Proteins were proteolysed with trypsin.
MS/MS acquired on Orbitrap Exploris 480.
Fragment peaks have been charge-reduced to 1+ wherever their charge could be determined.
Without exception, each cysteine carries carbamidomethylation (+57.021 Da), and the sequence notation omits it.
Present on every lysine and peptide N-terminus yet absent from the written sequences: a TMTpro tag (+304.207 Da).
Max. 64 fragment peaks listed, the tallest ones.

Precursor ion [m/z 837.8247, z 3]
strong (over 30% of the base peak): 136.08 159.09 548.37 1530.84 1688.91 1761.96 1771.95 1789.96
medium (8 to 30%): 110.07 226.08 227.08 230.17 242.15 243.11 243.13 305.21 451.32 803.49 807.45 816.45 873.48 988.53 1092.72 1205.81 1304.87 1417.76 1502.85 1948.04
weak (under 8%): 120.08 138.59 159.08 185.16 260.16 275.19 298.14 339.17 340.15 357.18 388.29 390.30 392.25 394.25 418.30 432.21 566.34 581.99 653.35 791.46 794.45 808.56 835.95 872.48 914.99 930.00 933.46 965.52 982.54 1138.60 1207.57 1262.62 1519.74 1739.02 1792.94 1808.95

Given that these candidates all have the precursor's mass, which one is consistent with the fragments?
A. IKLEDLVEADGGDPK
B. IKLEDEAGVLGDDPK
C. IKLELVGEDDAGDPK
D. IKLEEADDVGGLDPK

Candidate C.

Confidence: 99%
Assignments: 305.21 is cleaved tag, 390.30 is a1, 418.30 is b1, 451.32 is y1, 548.37 is y2, 791.46 is y5, 803.49 is b9++, 982.54 is b13++, 1092.72 is b4, 1205.81 is b5, 1207.57 is y9, 1304.87 is b6